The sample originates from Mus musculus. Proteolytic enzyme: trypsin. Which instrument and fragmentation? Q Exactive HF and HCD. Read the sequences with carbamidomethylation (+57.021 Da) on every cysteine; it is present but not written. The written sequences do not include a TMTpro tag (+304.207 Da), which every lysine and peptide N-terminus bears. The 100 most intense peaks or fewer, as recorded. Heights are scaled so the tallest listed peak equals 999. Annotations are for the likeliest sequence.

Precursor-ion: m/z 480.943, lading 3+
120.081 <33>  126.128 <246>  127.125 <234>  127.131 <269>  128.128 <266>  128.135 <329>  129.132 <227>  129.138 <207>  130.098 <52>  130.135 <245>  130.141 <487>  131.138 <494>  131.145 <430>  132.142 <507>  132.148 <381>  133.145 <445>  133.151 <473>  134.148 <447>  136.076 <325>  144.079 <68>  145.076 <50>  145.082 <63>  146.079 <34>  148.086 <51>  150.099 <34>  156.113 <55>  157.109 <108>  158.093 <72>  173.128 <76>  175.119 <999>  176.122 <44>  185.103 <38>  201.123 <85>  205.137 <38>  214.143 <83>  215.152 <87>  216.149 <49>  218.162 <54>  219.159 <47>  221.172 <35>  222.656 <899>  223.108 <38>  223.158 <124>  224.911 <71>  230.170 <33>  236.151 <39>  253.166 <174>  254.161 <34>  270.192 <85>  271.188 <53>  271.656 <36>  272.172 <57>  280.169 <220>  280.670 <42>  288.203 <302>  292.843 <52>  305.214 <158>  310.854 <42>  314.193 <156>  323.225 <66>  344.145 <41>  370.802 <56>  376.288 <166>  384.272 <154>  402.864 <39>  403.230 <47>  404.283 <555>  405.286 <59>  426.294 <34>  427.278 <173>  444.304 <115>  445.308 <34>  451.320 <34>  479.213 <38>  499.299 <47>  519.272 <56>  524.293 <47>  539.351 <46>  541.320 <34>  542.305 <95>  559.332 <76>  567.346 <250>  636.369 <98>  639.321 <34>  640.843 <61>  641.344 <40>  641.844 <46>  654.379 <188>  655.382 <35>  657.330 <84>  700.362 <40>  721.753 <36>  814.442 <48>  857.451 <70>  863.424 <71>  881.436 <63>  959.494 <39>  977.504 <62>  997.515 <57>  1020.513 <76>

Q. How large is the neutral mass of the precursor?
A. A neutral mass of 1439.807 Da follows from (m/z − 1.00728) × 3.

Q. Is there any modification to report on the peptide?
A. Negative.

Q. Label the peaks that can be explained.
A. 175.119 y1 | 444.304 y3 | 222.656 y3(2+) | 559.332 y4 | 280.169 y4(2+) | 519.272 y8(2+) | 404.283 b1 | 567.346 b2 | 654.379 b3 | 997.515 b6 | 157.109 y1-H2O | 158.093 y1-NH3 | 314.193 y2-NH3 | 426.294 y3-H2O | 427.278 y3-NH3 | 214.143 y3-NH3(2+) | 541.320 y4-H2O | 542.305 y4-NH3 | 271.656 y4-NH3(2+) | 657.330 y5-NH3 | 857.451 y7-NH3 | 1020.513 y8-NH3 | 636.369 b3-H2O | 376.288 a1 | 539.351 a2 | 173.128 int SL-CO | 201.123 int SL | 270.192 int IR | 344.145 int LDD | 479.213 int YSLD | 136.076 Y immonium | 305.214 cleaved tag | 126.128 reporter ion | 127.125 reporter ion | 127.131 reporter ion | 128.128 reporter ion | 128.135 reporter ion | 129.132 reporter ion | 129.138 reporter ion | 130.135 reporter ion | 130.141 reporter ion | 131.138 reporter ion | 131.145 reporter ion | 132.142 reporter ion | 132.148 reporter ion | 133.145 reporter ion | 133.151 reporter ion | 134.148 reporter ion | 176.122 y1 iso1 | 223.158 y3(2+) iso1 | 280.670 y4(2+) iso1 | 405.286 b1 iso1 | 445.308 y3 iso1 | 655.382 b3 iso1

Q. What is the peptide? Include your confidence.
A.
1. VYSLDDIRR: firm

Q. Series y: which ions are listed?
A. y1, y3, y4 and y8.